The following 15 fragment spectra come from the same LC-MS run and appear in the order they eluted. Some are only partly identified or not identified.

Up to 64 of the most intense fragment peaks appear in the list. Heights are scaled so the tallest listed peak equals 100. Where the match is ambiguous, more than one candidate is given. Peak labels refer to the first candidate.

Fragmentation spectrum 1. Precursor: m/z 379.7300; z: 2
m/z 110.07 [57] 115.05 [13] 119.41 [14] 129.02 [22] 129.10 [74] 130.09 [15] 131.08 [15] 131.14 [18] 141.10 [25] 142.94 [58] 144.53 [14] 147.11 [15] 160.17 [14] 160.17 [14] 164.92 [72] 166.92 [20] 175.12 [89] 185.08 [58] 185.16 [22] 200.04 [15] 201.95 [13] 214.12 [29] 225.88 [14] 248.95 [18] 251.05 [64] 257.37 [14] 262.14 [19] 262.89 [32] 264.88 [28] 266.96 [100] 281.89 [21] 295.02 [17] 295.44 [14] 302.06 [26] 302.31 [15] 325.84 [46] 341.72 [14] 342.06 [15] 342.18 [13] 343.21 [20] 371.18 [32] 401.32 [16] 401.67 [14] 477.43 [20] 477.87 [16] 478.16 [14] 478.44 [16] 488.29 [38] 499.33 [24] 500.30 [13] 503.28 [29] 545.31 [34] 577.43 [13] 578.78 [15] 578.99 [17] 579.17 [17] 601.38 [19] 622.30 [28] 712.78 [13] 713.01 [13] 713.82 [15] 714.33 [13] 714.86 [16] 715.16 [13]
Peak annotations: -
Ranking: unassigned

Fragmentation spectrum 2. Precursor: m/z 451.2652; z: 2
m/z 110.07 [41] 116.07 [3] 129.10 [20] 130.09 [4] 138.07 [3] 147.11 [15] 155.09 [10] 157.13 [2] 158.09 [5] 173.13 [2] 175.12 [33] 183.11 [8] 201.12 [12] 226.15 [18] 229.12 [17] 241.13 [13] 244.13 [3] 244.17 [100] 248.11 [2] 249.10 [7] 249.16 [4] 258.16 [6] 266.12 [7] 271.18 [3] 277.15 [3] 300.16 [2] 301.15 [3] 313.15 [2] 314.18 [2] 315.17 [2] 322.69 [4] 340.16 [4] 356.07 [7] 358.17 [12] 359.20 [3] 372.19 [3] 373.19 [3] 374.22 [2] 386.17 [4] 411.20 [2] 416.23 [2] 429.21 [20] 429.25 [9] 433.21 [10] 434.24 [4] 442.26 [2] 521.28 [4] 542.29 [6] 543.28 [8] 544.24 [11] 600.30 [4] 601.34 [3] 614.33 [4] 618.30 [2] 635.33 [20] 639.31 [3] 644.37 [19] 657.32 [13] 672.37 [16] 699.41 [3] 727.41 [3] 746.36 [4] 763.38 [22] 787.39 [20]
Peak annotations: y1 = 175.12 | y6 = 644.37 | y6(2+) = 322.69 | b2 = 258.16 | b6 = 614.33 | b7 = 727.41 | y1-17 = 158.09 | y2-17 = 271.18 | y4-17 = 429.25 | b2-17 = 241.13 | a7 = 699.41 | p-18(2+) = 442.26
Ranking:
- TRPTGTIR 0.40
- something unlisted 0.60

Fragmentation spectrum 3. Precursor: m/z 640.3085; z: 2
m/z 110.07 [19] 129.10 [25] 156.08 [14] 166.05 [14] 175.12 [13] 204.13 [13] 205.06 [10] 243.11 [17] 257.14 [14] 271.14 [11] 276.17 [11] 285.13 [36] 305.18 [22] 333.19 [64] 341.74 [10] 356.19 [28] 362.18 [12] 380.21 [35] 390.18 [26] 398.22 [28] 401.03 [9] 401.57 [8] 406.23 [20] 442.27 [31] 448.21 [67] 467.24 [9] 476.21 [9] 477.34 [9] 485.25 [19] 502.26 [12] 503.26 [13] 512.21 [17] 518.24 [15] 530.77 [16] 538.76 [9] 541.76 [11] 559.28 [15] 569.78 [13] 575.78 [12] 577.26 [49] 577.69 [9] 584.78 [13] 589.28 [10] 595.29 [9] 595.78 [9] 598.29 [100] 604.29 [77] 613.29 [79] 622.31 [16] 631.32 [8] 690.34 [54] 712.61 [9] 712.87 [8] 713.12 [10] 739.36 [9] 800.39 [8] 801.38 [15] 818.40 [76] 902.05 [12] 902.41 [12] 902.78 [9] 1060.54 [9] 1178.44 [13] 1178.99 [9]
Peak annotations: -
Ranking: unknown

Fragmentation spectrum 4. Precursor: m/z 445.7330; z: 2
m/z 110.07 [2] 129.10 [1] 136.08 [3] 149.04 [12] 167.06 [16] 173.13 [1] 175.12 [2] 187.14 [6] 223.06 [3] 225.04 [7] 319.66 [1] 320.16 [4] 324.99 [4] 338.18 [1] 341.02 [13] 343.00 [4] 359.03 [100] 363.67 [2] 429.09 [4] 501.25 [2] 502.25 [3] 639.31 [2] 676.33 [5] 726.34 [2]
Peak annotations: y1 = 175.12 | y6 = 676.33 | a2 = 187.14
Ranking:
- TIEEATAR 0.55
- something unlisted 0.45

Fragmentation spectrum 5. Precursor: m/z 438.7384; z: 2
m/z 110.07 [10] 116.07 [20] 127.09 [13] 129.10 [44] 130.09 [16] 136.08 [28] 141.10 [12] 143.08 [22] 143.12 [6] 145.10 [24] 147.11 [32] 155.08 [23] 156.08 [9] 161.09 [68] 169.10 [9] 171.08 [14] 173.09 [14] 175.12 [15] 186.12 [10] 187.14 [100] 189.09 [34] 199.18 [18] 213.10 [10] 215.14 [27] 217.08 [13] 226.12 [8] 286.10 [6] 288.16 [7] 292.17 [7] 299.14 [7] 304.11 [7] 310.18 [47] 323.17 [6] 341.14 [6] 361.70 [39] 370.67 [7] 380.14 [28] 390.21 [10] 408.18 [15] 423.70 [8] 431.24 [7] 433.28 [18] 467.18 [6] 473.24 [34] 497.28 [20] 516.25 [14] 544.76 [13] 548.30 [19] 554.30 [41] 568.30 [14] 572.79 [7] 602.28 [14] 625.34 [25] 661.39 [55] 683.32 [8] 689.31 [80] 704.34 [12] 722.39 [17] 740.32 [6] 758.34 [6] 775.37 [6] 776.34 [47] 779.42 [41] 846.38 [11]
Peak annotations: -
Ranking: no peptide assigned

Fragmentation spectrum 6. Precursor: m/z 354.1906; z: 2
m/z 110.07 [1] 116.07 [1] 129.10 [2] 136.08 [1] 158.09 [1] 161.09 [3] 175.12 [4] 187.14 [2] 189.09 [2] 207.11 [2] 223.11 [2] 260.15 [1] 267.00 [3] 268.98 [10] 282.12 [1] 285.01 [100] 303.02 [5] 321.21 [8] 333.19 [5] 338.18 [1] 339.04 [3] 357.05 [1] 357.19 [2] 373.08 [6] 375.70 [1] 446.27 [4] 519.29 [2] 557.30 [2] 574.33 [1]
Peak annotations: -
Ranking: unknown

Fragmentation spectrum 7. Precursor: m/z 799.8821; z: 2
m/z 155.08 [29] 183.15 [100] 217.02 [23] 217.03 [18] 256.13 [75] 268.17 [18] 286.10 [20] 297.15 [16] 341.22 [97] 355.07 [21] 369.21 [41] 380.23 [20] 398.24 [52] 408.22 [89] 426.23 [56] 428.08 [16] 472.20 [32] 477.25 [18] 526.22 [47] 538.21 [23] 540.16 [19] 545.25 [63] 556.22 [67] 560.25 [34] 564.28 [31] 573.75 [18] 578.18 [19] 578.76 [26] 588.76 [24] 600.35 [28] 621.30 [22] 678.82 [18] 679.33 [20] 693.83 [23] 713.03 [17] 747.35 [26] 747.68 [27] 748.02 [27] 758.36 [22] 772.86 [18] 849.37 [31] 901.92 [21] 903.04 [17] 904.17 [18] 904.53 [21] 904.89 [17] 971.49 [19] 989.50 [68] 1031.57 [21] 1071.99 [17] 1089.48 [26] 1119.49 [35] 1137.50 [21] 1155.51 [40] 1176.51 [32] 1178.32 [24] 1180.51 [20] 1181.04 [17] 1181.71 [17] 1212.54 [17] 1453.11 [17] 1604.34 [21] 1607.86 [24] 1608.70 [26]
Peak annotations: -
Ranking: none found

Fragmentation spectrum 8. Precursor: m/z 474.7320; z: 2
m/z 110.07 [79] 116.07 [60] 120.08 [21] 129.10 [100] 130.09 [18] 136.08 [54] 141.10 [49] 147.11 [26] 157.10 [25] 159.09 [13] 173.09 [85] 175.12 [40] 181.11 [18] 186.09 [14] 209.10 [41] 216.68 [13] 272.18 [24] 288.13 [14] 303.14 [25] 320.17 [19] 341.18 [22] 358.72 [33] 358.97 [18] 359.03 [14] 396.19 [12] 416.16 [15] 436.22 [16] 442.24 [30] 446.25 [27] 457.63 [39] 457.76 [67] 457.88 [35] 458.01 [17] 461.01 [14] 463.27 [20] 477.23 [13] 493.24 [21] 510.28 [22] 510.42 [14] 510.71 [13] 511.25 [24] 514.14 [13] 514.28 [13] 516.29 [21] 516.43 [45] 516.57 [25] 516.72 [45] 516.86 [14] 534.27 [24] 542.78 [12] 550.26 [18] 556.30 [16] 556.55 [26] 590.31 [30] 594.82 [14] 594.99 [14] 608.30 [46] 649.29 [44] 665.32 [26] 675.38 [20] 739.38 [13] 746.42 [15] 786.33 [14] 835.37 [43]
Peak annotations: y1 = 147.11 | y4 = 534.27 | y5 = 649.29 | y6 = 835.37 | y1-18 = 129.10 | y1-17 = 130.09 | a2 = 272.18 | immonium H = 110.07 | immonium Y = 136.08 | immonium W = 159.09
Ranking:
- IWDYHSK 0.85
- something unlisted 0.15
Precursor error: -0.7 ppm; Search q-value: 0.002; Order taken from the database: Y4-S6

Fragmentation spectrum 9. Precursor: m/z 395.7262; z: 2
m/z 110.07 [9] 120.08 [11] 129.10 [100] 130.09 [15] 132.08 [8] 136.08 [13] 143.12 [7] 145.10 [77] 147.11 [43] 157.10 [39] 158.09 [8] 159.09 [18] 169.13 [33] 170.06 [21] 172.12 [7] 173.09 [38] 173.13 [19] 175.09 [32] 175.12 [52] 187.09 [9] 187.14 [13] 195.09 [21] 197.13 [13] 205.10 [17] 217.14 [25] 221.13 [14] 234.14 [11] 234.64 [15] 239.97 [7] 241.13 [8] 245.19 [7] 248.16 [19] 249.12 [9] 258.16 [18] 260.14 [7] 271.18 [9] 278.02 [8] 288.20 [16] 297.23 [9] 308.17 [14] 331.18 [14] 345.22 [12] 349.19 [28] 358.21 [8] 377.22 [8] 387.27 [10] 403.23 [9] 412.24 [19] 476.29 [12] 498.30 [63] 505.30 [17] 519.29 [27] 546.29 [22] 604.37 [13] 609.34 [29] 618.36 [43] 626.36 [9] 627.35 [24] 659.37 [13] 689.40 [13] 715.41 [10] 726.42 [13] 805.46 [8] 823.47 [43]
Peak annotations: y1 = 147.11 | y2 = 234.14 | y5 = 505.30 | y6 = 604.37 | y1-18 = 129.10 | y1-17 = 130.09 | a2 = 258.16 | immonium W = 159.09
Ranking:
- WVASLSK 0.80
- something unlisted 0.20

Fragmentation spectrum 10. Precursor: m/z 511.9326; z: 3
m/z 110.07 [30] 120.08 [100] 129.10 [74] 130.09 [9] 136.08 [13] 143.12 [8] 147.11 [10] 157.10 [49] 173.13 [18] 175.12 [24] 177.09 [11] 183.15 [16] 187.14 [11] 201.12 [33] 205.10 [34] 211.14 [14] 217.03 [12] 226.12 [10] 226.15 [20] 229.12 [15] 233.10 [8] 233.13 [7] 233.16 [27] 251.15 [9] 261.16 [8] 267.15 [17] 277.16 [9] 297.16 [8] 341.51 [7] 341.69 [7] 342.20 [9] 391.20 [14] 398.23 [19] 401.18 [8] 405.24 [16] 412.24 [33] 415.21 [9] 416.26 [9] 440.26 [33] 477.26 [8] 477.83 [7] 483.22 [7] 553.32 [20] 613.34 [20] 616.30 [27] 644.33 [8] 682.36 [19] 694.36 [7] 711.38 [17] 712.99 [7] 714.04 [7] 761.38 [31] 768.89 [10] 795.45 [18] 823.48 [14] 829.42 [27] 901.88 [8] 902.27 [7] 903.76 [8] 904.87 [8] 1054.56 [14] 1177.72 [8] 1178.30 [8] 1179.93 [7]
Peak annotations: y1 = 147.11 | y2 = 261.16 | y6 = 616.30 | y1-18 = 129.10 | y1-17 = 130.09 | b10-18 = 1054.56 | a2 = 267.15 | immonium F = 120.08
Ranking:
- FFNGNPLKPGSNNK 0.60
- something unlisted 0.40
Looks chimeric with: DILEHAGIR (2+), giving y1 = 175.12 | b2 = 229.12 | b3 = 342.20 | y4 = 416.26 | y5 = 553.32 | y6 = 682.36 | y7 = 795.45

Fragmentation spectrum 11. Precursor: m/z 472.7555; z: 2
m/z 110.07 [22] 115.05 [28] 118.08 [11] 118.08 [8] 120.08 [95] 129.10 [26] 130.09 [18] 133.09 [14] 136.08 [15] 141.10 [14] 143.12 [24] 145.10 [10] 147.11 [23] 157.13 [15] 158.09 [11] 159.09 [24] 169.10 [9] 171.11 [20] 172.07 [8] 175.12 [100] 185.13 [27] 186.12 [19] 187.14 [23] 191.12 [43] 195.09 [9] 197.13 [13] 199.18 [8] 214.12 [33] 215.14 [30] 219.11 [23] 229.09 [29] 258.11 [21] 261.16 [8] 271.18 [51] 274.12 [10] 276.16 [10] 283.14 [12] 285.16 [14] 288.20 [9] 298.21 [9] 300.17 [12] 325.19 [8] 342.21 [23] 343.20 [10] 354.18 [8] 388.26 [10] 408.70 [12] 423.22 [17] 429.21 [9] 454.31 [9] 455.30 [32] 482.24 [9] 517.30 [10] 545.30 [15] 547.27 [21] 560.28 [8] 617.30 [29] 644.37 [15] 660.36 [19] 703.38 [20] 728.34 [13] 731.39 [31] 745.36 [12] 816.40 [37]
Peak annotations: -
Ranking: unassigned

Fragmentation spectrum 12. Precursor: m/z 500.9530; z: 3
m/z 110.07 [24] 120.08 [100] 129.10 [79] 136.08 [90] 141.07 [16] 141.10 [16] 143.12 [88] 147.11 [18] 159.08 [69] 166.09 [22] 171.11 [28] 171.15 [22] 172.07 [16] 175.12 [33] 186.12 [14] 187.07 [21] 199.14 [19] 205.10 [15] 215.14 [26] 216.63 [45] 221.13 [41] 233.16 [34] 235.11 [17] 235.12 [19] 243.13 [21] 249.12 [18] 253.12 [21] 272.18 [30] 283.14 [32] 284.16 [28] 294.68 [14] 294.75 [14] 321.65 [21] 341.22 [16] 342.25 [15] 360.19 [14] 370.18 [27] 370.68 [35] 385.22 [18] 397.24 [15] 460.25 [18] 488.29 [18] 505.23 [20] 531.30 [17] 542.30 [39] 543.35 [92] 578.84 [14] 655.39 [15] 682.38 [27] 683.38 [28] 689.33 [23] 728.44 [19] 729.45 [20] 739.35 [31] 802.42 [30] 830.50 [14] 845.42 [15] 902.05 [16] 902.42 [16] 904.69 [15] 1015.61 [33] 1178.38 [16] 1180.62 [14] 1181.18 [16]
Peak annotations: y1 = 147.11 | y5 = 543.35 | y5(2+) = 272.18 | y9 = 1015.61 | b2 = 187.07 | b8 = 845.42 | y1-18 = 129.10 | y4-17(2+) = 215.14 | b5-17(2+) = 235.11 | b6-18(2+) = 283.14 | a2 = 159.08 | int(PSV) = 284.16 | int(PYV) = 360.19 | int(VLPS) = 397.24 | immonium Y = 136.08
Ranking:
- DANGKPYVLPSVLK 0.50
- something unlisted 0.50

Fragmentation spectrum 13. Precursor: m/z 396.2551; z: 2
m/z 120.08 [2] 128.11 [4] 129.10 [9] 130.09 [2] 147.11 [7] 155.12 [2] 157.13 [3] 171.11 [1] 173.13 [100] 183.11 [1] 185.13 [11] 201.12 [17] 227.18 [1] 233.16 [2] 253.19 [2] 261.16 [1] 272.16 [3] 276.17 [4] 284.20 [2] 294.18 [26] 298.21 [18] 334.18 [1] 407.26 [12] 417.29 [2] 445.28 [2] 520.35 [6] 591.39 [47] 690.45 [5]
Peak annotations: y1 = 147.11 | y2 = 294.18 | y3 = 407.26 | y4 = 520.35 | y5 = 591.39 | y6 = 690.45 | b2 = 201.12 | b3 = 272.16 | y1-18 = 129.10 | y1-17 = 130.09 | y2-18 = 276.17 | b2-18 = 183.11 | a2 = 173.13 | int(AL-28) = 157.13 | int(VA) = 171.11 | int(AL) = 185.13 | int(LL) = 227.18 | int(LF-28) = 233.16 | int(LF) = 261.16 | int(VAL) = 284.20 | int(ALL) = 298.21 | int(ALLF) = 445.28 | immonium F = 120.08
Ranking:
- TVALLFK 0.95
Precursor error: +0.5 ppm; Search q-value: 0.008; Order taken from the database: none

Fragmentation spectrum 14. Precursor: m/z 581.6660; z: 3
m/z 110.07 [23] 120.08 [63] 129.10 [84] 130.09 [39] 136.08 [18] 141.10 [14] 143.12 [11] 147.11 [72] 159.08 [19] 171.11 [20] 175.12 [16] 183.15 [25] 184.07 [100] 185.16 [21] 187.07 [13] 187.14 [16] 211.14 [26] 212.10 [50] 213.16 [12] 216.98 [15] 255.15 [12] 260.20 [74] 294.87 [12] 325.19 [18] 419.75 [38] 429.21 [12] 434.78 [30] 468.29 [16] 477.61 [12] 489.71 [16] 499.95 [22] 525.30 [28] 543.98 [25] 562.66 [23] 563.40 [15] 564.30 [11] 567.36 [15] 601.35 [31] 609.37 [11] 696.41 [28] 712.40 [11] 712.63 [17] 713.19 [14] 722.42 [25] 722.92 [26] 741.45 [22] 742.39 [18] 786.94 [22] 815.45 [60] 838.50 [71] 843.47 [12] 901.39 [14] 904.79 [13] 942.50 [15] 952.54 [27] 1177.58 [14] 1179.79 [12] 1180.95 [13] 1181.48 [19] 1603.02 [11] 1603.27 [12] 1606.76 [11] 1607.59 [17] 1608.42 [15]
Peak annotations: y1 = 147.11 | y2 = 260.20 | y7(2+) = 434.78 | y10(2+) = 601.35 | y11(2+) = 722.42 | y12(2+) = 786.94 | y13(2+) = 815.45 | b2 = 171.11 | b12(2+) = 742.39 | y1-18 = 129.10 | y1-17 = 130.09 | b7-18(2+) = 429.21 | a2 = 143.12 | immonium F = 120.08 | y11(2+) isotope = 722.92
Ranking:
- LGEK[+114.0429]GFELRPLELK 0.90
Precursor error: +2.0 ppm; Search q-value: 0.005; Order taken from the database: G5-E7, L8-E12
Looks chimeric with: LPNPPLLDGVK (2+), giving b2 = 211.14 | b3 = 325.19 | y7 = 741.45 | y8 = 838.50 | y9 = 952.54

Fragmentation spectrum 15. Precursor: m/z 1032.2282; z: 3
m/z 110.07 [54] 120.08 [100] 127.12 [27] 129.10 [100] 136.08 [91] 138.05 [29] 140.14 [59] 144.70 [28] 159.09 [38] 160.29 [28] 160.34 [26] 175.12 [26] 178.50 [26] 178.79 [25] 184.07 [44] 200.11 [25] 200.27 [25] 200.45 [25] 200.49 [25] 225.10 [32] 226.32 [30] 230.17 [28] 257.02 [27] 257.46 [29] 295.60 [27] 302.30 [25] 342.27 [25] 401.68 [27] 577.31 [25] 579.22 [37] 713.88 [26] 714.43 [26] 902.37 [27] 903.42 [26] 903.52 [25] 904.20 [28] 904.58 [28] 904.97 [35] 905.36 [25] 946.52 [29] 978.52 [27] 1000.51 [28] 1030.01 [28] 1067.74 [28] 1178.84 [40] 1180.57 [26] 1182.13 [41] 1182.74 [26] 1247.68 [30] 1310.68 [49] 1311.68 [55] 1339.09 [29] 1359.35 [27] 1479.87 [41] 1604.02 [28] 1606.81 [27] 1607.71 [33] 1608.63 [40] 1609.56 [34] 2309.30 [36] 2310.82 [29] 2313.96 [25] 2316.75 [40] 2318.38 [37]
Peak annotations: -
Ranking: not identified

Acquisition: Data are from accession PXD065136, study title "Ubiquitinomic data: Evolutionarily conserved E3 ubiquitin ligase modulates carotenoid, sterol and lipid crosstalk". The biological material was derived from Phaffia rhodozyma. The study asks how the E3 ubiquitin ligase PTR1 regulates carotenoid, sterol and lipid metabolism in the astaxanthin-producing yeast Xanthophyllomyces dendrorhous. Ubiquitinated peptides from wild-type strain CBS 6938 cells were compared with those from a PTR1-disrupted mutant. Conditions of this sample: strain: CBS 6938; material: cells; time: 12 h culture; extract: K-ε-GG ubiquitin remnant peptide enrichment. Digestion enzyme: trypsin. Fragmentation by HCD; spectra measured on Q Exactive HF-X.